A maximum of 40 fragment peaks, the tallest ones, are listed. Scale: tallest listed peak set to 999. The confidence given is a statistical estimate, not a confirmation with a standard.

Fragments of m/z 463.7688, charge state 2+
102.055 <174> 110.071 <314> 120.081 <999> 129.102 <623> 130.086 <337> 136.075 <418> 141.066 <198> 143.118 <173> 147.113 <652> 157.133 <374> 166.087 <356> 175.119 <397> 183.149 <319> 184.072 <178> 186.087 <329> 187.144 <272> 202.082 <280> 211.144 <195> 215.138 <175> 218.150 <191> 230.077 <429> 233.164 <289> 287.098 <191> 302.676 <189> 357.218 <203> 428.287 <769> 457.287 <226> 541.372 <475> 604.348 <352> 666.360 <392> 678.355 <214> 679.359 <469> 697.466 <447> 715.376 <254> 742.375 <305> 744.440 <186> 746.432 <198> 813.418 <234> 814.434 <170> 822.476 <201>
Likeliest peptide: NDGVLPLAK, high
PTMs: none
Theoretical neutral mass: 925.5233 Da
Precursor mass error: -0.3 ppm
Bonds covered: 6 of 8
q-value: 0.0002
From protein: Beta-D-glucoside glucohydrolase (pRL120344, Q1M4B6)
Position in protein: 316-324
Neutral mass: 925.523 Da
Ion assignments:
m/z 129.10: y(1)-H2O
m/z 130.09: y(1)-NH3
m/z 147.11: y(1)
m/z 202.08: a(2)
m/z 218.15: y(2)
m/z 230.08: b(2)
m/z 287.10: b(3)
m/z 428.29: y(4)
m/z 541.37: y(5)
m/z 697.47: y(7)

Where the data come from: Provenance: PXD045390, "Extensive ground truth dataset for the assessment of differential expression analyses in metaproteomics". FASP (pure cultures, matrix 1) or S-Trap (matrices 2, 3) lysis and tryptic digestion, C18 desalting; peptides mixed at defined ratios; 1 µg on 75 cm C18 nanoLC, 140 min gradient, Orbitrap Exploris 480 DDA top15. The digest was prepared with trypsin. Spectra were recorded on Orbitrap Exploris 480 using HCD fragmentation.